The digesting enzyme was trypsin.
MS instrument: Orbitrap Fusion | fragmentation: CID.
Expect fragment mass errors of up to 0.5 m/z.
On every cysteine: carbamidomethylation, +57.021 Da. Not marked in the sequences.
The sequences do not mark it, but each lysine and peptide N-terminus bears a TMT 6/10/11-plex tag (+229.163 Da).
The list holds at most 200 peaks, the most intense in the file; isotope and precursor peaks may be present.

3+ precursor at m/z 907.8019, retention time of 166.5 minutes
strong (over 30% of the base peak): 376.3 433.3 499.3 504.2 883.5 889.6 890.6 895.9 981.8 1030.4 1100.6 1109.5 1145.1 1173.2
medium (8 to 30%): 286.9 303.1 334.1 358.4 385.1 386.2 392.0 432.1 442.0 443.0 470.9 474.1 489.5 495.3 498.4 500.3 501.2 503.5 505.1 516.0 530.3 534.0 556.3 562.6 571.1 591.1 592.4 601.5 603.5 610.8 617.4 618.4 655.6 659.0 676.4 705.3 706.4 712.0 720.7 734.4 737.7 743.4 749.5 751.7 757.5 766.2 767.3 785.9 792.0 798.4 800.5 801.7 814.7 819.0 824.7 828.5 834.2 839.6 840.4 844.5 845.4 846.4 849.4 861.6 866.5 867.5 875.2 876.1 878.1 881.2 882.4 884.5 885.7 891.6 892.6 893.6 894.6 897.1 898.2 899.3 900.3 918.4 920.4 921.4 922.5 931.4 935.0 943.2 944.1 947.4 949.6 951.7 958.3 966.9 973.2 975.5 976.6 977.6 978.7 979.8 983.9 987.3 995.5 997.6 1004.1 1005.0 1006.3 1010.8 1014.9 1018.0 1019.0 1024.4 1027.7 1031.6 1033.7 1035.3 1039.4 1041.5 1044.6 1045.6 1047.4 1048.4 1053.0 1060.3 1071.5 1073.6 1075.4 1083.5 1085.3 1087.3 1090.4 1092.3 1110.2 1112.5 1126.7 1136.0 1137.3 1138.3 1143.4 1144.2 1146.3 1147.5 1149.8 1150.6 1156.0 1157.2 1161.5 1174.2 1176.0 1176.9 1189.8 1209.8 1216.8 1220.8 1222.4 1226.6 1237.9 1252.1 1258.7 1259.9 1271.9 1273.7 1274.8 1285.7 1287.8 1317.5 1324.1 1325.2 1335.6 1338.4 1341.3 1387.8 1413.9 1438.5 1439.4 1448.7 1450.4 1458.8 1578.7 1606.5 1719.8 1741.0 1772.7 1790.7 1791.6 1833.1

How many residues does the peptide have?
A total of 21 residues.

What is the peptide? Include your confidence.
GVIPSSLFLQDDEDDDELAGK, very high, 99%

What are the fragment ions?
y1 (376.3), y2 (433.3), y3 (504.2), y4 (617.4), y10 (1335.6), y12 (1578.7), y13++ (846.4), b2 (386.2), b3 (499.3), b7 (883.5), b17++ (1053.0), b18++ (1109.5), b19++ (1145.1), b20++ (1173.2), b18-H2O++ (1100.6), y7 or y15++ (976.6), b3 13C (500.3), y3 13C (505.1), b7 13C (884.5)

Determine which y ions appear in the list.
y1, y2, y3, y4, y10, y12 and y13.

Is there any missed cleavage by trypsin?
No.